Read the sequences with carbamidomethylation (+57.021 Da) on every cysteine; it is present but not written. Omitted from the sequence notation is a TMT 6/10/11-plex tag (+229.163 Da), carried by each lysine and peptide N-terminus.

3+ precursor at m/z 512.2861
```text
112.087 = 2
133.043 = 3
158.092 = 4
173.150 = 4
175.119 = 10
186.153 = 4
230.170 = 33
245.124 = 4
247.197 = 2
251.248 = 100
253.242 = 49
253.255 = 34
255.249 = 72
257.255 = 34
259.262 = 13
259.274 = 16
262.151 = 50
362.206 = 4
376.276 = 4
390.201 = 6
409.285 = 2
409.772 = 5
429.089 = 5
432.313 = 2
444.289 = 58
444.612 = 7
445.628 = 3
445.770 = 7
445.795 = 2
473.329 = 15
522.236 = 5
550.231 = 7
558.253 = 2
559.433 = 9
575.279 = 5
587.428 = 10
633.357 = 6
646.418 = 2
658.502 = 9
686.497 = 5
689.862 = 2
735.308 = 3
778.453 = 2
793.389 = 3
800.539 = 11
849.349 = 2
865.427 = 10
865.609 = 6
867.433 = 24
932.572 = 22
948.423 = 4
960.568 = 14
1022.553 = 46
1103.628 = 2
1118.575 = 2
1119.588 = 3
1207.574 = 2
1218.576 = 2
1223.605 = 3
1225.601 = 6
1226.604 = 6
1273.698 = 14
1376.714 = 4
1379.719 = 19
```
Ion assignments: {"175.119": "y1 +R", "262.151": "y2 +S", "575.279": "y5 +PTD", "735.308": "y6 +C", "849.349": "y7 +N", "948.423": "y8 +V", "587.428": "b1 +K", "686.497": "b2 +V", "800.539": "b3 +N", "960.568": "b4 +C", "1273.698": "b7 +PTD", "158.092": "y1-17", "245.124": "y2-17", "558.253": "y5-17", "559.433": "a1", "658.502": "a2", "932.572": "a4", "112.087": "imm(R-17)", "133.043": "imm(C(cam))", "230.170": "tag ion"}
Suggested sequence: KVNCPTDSR (prob. 99%)
Mods: only the fixed ones | Chemical formula: C58[13C]8H113N17[15N]2O20S | Theoretical neutral mass: 1533.8339 Da | Precursor mass error: +1.7 ppm | Explained intensity: 26% | Backbone bonds with an ion: 6 of 8 | Protein: Carboxylic ester hydrolase (A0A3Q2D7P8) | Position in protein: 232-240 | Species: Cyprinodon variegatus | Order not shown by the fragments: P5-D7

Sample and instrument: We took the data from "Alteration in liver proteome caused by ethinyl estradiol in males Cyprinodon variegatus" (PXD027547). Sampled organism(s): Cyprinodon variegatus. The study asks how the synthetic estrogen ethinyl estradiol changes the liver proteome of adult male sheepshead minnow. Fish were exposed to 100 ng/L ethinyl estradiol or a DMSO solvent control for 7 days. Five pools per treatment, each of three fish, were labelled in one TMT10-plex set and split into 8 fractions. Conditions of this sample: run type: fraction series; material: liver; sex: male; TMT mix: 5 ethinyl estradiol 100 ng/L pools and 5 solvent control (DMSO) pools; time: 7 days exposure. The digesting enzyme was trypsin. MS/MS acquired on LTQ Orbitrap Elite.